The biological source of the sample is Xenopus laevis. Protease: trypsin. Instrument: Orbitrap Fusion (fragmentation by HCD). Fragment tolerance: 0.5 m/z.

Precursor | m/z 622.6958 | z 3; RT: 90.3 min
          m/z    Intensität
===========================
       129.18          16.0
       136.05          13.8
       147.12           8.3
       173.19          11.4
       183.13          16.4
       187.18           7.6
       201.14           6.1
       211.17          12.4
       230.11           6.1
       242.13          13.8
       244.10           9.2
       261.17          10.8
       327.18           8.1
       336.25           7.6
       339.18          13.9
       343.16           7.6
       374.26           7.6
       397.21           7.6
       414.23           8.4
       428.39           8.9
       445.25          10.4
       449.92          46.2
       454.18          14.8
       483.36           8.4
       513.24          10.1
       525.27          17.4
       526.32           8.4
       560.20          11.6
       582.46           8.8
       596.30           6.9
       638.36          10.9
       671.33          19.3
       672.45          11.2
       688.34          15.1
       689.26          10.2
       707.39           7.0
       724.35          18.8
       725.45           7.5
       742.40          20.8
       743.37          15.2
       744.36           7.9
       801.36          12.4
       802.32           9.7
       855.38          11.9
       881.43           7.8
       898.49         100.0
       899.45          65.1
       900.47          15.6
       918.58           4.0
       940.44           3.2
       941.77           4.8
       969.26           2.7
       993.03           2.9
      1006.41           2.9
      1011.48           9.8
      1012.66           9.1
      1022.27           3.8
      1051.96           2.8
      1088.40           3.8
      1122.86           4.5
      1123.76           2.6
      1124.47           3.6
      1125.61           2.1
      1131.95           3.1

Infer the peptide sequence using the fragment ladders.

Precursor m/z 622.6958 at 3+ works out to 1865.066 Da neutral mass.

y series, read from the C-terminus, beginning at water plus a proton (19.018):
y1 147.12: +128.10 = K/Q
y2 261.17: +114.05 = N
y3 374.26: +113.09 = L/I
y4 445.25: +70.99 = A
y5 560.20: +114.95 = D
y6 688.34: +128.14 = K/Q
y7 801.36: +113.02 = L/I
y8 898.49: +97.13 = P
y9 1011.48: +112.99 = L/I
Delta (MH+ - last y): 854.59 = residues left unassigned

Start at 1.007 (a proton) and follow the b series from the N-terminus:
b2 242.13: +241.12 = perhaps K/Q + L/I (order unknown)
b3 343.16: +101.03 = T
b4 414.23: +71.07 = A
b5 513.24: +99.01 = V
b7 671.33: +158.09 = perhaps A + S, or G + T (order unknown)
b8 742.40: +71.07 = A
b9 855.38: +112.98 = L/I

Sequence with mass gaps: {241.12}TAV{158.09}ALLPL(K/Q)DALN(K/Q). I and L are not distinguished.

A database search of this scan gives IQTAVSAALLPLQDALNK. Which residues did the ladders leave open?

Gap 241.12 -> IQ (241.143)
Gap 158.09 -> SA (158.069)
Its calculated mass is 1865.062 Da, and the precursor gives 1865.066.

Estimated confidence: 99%
Peak identities: 129.18 -> y1-H2O, 147.12 -> y1, 242.13 -> b2, 244.10 -> y2-NH3, 261.17 -> y2, 343.16 -> b3, 374.26 -> y3, 397.21 -> b4-NH3, 414.23 -> b4, 428.39 -> b9++, 445.25 -> y4, 449.92 -> y8++, 513.24 -> b5, 560.20 -> y5, 671.33 -> b7, 672.45 -> b7 M+1, 688.34 -> y6, 724.35 -> b8-H2O, 742.40 -> b8, 801.36 -> y7, 855.38 -> b9, 881.43 -> y8-NH3, 898.49 -> y8, 899.45 -> y8 M+1, 1011.48 -> y9